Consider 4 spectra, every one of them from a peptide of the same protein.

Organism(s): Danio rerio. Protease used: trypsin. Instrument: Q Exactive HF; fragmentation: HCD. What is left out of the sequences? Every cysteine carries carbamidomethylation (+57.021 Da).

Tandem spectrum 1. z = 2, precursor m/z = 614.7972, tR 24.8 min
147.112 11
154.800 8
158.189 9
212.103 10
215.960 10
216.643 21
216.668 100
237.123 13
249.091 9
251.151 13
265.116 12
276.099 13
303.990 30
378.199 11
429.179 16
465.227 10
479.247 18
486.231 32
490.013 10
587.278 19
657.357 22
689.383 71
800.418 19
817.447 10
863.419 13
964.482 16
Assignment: YTM(+15.99)QPLTGSSK
Confidence in the match: 99%
Other possibilities: none close
Explained peaks:
y1: 147.112
a2: 237.123
b2: 265.116
y4: 378.199
y5: 479.247
y7: 689.383
y8-17: 800.418
y8: 817.447
y9: 964.482

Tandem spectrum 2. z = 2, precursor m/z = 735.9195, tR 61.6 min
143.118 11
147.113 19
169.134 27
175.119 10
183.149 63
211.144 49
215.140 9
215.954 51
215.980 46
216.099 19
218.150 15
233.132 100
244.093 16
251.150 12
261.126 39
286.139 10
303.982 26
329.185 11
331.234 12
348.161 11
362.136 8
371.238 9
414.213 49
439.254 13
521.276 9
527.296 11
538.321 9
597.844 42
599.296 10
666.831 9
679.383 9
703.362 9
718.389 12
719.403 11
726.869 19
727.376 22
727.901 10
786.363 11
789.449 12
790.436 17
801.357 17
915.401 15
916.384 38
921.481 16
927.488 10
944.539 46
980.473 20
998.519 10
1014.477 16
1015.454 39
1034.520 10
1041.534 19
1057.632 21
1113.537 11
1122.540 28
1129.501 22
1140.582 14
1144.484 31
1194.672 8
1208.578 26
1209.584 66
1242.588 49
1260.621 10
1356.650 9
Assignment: LYHITQDGIVIAK
Confidence in the match: 99%
Other possibilities: none close
Explained peaks:
y1: 147.113
y2: 218.150
y3: 331.234
b3: 414.213
b9^2: 521.276
b4: 527.296
y11^2: 597.844
y12^2: 679.383
y9: 944.539
b9: 1041.534
y10: 1057.632
b10: 1140.582
y11: 1194.672
Probable co-eluting peptide: SAGLEVDSDFGGYR [z=2] - y1 175.119, b3 216.099, b4 329.185, y5 599.296, y7 801.357, y8 916.384, y9 1015.454, y10 1144.484

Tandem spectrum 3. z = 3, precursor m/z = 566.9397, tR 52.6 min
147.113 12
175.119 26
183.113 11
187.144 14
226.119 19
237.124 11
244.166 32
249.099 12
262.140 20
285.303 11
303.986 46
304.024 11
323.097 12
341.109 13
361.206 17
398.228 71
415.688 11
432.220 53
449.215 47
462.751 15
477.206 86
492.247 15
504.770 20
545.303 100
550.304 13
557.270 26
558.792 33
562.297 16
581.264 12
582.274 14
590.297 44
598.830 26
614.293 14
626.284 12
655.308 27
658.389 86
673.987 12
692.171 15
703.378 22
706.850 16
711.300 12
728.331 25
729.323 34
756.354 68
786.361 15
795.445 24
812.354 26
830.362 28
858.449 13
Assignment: ARDVDGDTITYMVDK
Confidence in the match: 99%
Other possibilities: none close
Explained peaks:
y1: 147.113
y2: 262.140
y3: 361.206
b8^2: 415.688
y4: 492.247
b5: 557.270
b6: 614.293
y5: 655.308
b7-18: 711.300
b7: 729.323
y6: 756.354
b8-18: 812.354
b8: 830.362

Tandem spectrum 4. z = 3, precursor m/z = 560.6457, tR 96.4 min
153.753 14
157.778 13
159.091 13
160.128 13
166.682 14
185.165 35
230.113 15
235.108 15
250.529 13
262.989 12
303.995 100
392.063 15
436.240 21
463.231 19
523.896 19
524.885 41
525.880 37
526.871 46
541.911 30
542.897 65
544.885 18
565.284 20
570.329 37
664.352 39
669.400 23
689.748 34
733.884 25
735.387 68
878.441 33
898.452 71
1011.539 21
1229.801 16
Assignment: TQLQVVIYAVETSTK
Confidence in the match: 99%
Other possibilities: none close
Explained peaks:
b2: 230.113
y4: 436.240
y5: 565.284
b5: 570.329
y6: 664.352
b6: 669.400
y7: 735.387
y8: 898.452
y9: 1011.539

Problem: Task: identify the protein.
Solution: Cadherin-related family member 5 isoform X1 (cdhr5-rs, A0A8M9Q131).

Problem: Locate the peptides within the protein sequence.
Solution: ARDVDGDTITYMVDK (156-170), TQLQVVIYAVETSTK (207-221), YTMQPLTGSSK (414-424), LYHITQDGIVIAK (425-437).

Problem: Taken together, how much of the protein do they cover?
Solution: Of 765 residues, they cover 54 (7%).